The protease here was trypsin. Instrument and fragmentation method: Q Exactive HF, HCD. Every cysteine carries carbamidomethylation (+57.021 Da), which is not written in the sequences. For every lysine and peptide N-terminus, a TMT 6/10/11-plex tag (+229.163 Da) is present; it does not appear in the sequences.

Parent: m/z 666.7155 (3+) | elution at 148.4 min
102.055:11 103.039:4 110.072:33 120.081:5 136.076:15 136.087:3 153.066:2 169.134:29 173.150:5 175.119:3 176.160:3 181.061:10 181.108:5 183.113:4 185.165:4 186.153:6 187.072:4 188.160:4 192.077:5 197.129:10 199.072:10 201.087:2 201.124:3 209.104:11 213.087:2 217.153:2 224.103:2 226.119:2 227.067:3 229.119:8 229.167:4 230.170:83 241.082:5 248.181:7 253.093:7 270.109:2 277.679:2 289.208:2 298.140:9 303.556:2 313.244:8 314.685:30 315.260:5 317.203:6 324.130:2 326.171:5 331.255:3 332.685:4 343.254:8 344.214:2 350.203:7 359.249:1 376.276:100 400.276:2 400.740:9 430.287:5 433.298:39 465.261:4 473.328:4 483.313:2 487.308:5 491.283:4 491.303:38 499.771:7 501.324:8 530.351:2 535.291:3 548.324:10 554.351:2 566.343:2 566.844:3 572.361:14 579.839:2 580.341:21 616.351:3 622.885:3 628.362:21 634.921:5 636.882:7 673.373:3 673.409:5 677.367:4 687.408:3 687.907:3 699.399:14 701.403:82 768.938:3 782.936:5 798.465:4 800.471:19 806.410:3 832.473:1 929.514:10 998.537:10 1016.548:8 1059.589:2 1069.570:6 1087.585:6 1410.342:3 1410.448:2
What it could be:
- LGTAEVESALVAHDK | 99%
Precursor error: +2.4 ppm | Intensity explained: 61% | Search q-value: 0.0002
Fragment annotation: {"102.055": "immonium E", "110.072": "immonium H", "181.108": "int. AH-CO", "201.087": "int. AE", "201.124": "int. EV-CO", "209.104": "int. AH", "229.119": "int. EV", "230.170": "whole tag", "253.093": "int. HD", "314.685": "y3^2+", "315.260": "a1", "324.130": "int. AHD", "343.254": "b1", "350.203": "y4^2+", "359.249": "y1-NH3", "376.276": "y1", "400.276": "b2", "473.328": "a3", "483.313": "b3-H2O", "491.303": "y2", "501.324": "b3", "554.351": "b4-H2O", "572.361": "b4", "628.362": "y3", "673.409": "a5", "699.399": "y4", "701.403": "b5", "798.465": "y5", "800.471": "b6", "929.514": "b7", "998.537": "b8-H2O", "1016.548": "b8", "1059.589": "a9", "1069.570": "b9-H2O", "1087.585": "b9"}